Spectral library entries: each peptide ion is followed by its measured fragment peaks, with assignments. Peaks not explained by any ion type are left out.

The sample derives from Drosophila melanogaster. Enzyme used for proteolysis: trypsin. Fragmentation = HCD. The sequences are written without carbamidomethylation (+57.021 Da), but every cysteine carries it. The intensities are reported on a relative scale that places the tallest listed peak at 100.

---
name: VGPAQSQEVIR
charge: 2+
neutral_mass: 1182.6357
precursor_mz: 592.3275
x: [101.072, 102.056, 112.088, 129.103, 175.120, 226.120, 254.152, 288.204, 297.156, 354.179, 387.273, 514.281, 516.317, 644.379, 731.408, 841.455, 842.451, 859.468, 930.507, 1027.552]
rel: [16, 9, 10, 59, 71, 20, 20, 19, 12, 19, 19, 22, 19, 19, 100, 12, 16, 96, 64, 14]
label: ["imm. Q", "imm. E", "imm. R-NH3", "a(2)", "y(1)", "internal GPA", "b(3)", "y(2)", "internal PAQ", "internal GPAQ", "y(3)", "y(9)^2+", "y(4)", "y(5)", "y(6)", "y(7)-H2O", "y(7)-NH3", "y(7)", "y(8)", "y(9)"]
Estimated confidence: 99%

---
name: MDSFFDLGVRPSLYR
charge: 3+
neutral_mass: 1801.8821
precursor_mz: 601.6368
x: [104.054, 120.082, 136.077, 175.120, 183.114, 201.124, 207.114, 219.081, 235.109, 247.076, 334.108, 410.174, 530.820, 588.333, 635.355, 661.870, 735.401, 778.919, 827.924, 836.435, 930.518]
rel: [51, 100, 14, 34, 10, 8, 11, 23, 7, 29, 8, 6, 27, 13, 9, 27, 12, 52, 9, 33, 12]
label: ["imm. M", "imm. F", "imm. Y", "y(1)", "internal SL-H2O", "internal SL", "internal SF-CO", "a(2)", "internal SF", "b(2)", "b(3)", "internal FFD", "y(9)^2+", "y(10)^2+", "y(5)", "y(11)^2+", "y(12)^2+", "y(13)^2+", "y(14)-NH3^2+", "y(14)^2+", "y(8)-NH3"]
Estimated confidence: 99%

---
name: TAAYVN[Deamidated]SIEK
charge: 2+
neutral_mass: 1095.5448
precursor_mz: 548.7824
x: [129.103, 130.087, 136.076, 145.098, 147.114, 173.093, 173.129, 201.124, 207.114, 215.139, 226.120, 235.109, 243.135, 244.130, 258.146, 263.140, 276.156, 476.274, 591.301, 690.371, 853.436, 924.470]
rel: [65, 13, 92, 100, 37, 85, 9, 12, 14, 15, 11, 15, 8, 37, 9, 7, 11, 33, 49, 34, 26, 45]
label: ["y(1)-H2O", "y(1)-NH3", "imm. Y", "a(2)", "y(1)", "b(2)", "internal SI-CO", "internal SI", "internal AY-CO", "internal IE-CO", "b(3)-H2O", "internal AY", "internal IE", "b(3)", "y(2)-H2O", "internal YV", "y(2)", "y(4)", "y(5)", "y(6)", "y(7)", "y(8)"]
Estimated confidence: 99%